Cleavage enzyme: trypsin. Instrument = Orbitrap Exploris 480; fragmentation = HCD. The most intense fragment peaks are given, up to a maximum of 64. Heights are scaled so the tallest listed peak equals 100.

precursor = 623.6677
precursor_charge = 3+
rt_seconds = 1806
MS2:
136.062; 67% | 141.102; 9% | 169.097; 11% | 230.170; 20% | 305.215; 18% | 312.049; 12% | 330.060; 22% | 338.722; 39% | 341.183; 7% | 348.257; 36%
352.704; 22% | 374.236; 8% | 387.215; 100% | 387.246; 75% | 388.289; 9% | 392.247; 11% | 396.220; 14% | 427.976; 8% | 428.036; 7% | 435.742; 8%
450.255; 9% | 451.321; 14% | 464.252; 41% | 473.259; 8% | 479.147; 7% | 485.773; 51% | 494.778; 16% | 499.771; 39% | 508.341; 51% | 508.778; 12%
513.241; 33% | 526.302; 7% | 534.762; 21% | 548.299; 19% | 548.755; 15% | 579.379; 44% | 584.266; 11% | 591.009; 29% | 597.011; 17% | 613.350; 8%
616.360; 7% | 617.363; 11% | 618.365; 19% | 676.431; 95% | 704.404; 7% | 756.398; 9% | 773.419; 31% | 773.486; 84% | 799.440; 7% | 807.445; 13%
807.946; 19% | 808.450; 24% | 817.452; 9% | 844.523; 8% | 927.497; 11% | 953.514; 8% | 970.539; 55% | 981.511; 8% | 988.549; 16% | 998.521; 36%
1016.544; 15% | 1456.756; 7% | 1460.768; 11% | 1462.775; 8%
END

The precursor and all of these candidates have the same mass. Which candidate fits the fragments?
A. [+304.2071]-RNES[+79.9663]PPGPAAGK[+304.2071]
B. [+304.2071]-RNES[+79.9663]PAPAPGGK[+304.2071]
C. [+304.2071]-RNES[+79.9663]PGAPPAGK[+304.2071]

C fits best. b and y ions that find a matching peak: 6 for A, 4 for B and 12 for C.

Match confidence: 99%
Assigned peaks: 451.321 is y1 | 508.341 is y2 | 579.379 is y3 | 676.431 is y4 | 338.722 is y4^2+ | 773.486 is y5 | 387.246 is y5^2+ | 844.523 is y6 | 704.404 is b3 | 352.704 is b3^2+ | 513.241 is b6^2+ | 548.755 is b7^2+ | 773.419 is b4-H3PO4 | 387.215 is b4-H3PO4^2+ | 435.742 is b5-H3PO4^2+ | 927.497 is b6-H3PO4 | 464.252 is b6-H3PO4^2+ | 499.771 is b7-H3PO4^2+ | 548.299 is b8-H3PO4^2+ | 591.009 is parent-H3PO4^3+ | 141.102 is int(AP-CO) | 169.097 is int(AP) | 305.215 is whole tag